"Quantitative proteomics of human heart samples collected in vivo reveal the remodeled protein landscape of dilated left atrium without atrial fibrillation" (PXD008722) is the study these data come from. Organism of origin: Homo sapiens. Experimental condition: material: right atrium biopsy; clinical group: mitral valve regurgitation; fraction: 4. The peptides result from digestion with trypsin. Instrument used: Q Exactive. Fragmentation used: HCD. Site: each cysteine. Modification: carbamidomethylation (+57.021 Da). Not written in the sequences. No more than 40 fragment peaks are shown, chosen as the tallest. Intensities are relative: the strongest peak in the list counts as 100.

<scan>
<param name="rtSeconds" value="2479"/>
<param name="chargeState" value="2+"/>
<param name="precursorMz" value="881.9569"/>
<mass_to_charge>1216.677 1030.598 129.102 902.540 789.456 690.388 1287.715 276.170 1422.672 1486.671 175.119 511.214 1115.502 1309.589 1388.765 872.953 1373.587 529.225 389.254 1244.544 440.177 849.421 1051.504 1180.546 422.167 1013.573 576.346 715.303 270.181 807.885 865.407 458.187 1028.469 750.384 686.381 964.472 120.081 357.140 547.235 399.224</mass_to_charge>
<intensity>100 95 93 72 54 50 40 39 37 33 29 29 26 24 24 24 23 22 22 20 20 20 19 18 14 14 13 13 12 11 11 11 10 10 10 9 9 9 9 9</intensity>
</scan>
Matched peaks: 175.119 = y1 | 357.140 = b4-H2O | 458.187 = b5-H2O | 529.225 = b6-H2O | 547.235 = b6 | 576.346 = y5 | 690.388 = y6 | 715.303 = b7-H2O | 789.456 = y7 | 872.953 = parent-H2O++ | 902.540 = y8 | 1013.573 = y9-NH3 | 1030.598 = y9 | 1216.677 = y10 | 1287.715 = y11 | 1388.765 = y12
Likeliest peptide: ESGTTAWQLVNSSVKR
Posterior probability: 0.99
Calculated monoisotopic mass: 1761.9010 Da; Share of listed intensity explained: 52%; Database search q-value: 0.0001; Organism: Homo sapiens